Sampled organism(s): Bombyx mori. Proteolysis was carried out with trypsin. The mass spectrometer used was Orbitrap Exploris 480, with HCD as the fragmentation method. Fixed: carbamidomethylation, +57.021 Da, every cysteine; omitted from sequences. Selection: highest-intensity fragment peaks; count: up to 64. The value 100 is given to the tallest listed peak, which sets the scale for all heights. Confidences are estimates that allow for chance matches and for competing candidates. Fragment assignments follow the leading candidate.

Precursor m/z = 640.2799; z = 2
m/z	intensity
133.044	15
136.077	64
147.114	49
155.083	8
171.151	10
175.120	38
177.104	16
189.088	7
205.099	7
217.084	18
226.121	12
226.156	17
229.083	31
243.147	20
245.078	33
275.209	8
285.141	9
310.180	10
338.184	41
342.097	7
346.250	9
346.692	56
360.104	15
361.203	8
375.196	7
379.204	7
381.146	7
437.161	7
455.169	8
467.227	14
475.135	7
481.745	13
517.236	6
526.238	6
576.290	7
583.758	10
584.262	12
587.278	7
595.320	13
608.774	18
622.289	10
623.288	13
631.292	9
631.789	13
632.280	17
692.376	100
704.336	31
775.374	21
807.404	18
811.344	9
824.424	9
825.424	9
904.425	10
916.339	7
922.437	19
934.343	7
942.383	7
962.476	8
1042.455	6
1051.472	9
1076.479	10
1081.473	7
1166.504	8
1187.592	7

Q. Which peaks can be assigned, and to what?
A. 175.120 y1, 338.184 y2, 467.227 y3, 595.320 y4, 692.376 y5, 346.692 y5 2+, 807.404 y6, 922.437 y7, 1051.472 y8, 526.238 y8 2+, 1166.504 y9, 583.758 y9 2+, 229.083 b2, 904.425 y7-H2O, 517.236 y8-H2O 2+, 217.084 int. DE-CO, 226.156 int. PK, 245.078 int. DE, 342.097 int. DED-H2O, 360.104 int. DED, 475.135 int. DEDD, 136.077 Imm-Y, 584.262 y9 2+ M+1

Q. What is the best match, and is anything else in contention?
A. [Acetyl]-ADEDDPKEYR (confidence 0.99)